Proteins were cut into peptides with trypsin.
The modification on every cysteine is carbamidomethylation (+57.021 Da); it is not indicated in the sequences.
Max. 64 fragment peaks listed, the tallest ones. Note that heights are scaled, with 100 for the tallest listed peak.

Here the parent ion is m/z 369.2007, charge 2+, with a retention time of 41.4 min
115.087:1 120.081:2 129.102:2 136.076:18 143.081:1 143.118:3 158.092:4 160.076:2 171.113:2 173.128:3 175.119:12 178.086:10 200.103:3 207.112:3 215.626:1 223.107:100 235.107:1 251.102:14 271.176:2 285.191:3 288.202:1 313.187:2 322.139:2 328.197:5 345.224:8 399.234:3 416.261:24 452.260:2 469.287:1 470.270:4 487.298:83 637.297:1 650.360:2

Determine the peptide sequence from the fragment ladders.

With a charge of 2+, the precursor at m/z 369.2007 amounts to 736.387 Da as a neutral molecule.

Reading from the C-terminal end, the y series starts at water plus a proton (19.018):
y1 175.119: +156.101 = R
y2 288.202: +113.083 = L/I
y3 345.224: +57.022 = G
y4 416.261: +71.037 = A
y5 487.298: +71.037 = A
y6 650.360: +163.062 = Y
Last y ion to MH+: 87.03 = S

b ladder, starting at 1.007 for a proton, read from the N-terminus:
b2 251.102: +250.095 = possibly S + Y (order not shown)
b3 322.139: +71.037 = A

With a calculated mass of 736.387 Da, SYAAGLR is the matched peptide. Caveat: nothing in these steps tells L from I.

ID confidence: 99%
Fragment assignments: 115.087: AA-CO internal; 136.076: immonium Y; 143.081: AA internal; 143.118: GL-CO internal; 158.092: y1-NH3; 171.113: GL internal; 175.119: y1; 200.103: AAG internal; 207.112: YA-CO internal; 223.107: a2; 235.107: YA internal; 251.102: b2; 271.176: y2-NH3; 288.202: y2; 313.187: AAGL internal; 322.139: b3; 328.197: y3-NH3; 345.224: y3; 399.234: y4-NH3; 416.261: y4; 470.270: y5-NH3; 487.298: y5; 650.360: y6